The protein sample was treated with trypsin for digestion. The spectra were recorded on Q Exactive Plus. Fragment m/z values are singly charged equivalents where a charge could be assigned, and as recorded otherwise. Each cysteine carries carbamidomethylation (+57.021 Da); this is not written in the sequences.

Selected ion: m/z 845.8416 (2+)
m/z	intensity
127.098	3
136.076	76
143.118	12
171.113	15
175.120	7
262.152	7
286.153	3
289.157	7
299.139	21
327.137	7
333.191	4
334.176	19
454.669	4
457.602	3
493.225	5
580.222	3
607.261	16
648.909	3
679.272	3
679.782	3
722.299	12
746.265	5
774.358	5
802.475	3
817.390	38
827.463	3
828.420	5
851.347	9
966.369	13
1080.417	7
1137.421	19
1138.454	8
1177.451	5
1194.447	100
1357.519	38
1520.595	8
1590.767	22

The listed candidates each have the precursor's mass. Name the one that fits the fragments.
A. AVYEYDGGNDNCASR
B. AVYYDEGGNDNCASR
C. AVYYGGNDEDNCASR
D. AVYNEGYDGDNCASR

C, namely AVYYGGNDEDNCASR. How many b and y ions does each candidate match? 10 for A, 11 for B, 15 for C and 10 for D.

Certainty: secure
Fragment ions: 1194.45 [y11] | 136.08 [imm(Y)] | 1357.52 [y12] | 299.14 [internal YY-28] | 1137.42 [y10] | 334.18 [b3] | 607.26 [y5] | 171.11 [b2] | 966.37 [y8] | 722.30 [y6] | 143.12 [a2] | 851.35 [y7] | 1520.60 [y13] | 1080.42 [y9] | 327.14 [internal YY] | 262.15 [y2] | 175.12 [y1] | 1177.45 [y11-17] | 493.23 [y4] | 333.19 [y3] | 679.27 [y12^2+]